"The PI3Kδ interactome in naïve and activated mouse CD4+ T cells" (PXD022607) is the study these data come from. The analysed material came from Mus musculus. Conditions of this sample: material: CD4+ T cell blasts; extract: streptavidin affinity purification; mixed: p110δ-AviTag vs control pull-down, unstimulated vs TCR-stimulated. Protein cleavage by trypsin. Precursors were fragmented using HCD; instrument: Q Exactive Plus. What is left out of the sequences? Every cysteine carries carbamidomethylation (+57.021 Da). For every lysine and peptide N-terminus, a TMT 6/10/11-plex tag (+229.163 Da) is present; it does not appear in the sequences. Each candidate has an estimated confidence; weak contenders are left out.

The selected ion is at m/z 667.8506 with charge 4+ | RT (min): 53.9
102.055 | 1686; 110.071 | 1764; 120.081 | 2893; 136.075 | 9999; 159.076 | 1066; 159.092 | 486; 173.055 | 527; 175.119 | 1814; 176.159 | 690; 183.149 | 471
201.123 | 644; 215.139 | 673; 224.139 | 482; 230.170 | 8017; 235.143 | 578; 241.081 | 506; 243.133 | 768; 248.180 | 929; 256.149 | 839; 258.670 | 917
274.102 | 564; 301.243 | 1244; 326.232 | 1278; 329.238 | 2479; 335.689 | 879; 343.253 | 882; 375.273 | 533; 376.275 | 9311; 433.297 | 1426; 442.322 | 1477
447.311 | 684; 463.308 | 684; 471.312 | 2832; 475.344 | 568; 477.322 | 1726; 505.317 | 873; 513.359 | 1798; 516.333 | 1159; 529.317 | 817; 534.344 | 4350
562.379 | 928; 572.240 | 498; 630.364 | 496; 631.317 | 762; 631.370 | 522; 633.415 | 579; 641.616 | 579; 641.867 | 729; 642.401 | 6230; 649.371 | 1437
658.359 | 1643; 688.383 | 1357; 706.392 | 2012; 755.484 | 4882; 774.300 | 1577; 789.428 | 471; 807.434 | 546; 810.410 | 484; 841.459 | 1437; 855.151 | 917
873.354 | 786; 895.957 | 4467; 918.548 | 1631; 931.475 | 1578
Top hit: VLAELYVSDREGNDATGDGTK
Confidence: 99%
Modifications: only the fixed ones
Formula: C108[13C]8H188N28[15N]2O41
Precursor mass error: -0.9 ppm
Matched intensity: 66%
Backbone bonds with an ion: 13 of 20
Protein match: Asparagine--tRNA ligase, cytoplasmic (Nars1, Q8BP47)
Observed mass: 2667.373 Da
Peptide ends: one end was not made by the enzyme
Residues whose order the peaks leave open: V7-D14
Assigned peaks: imm(Y) 136.08 | y1 376.28 | cleaved tag 230.17 | b4 642.40 | b5 755.48 | b14++ 895.96 | y3 534.34 | b1 329.24 | y5 706.39 | b3 513.36 | y2 477.32 | imm(E) 102.06 | b6 918.55 | b15++ 931.48 | b2 442.32 | y4 649.37 | a1 301.24 | y3-H2O 516.33 | int(TG) 159.08 | y3-H2O++ 258.67 | int(EL) 243.13 | int(EL-CO) 215.14 | int(TGD) 274.10 | y6 807.43 | int(GD) 173.06 | y6-H2O 789.43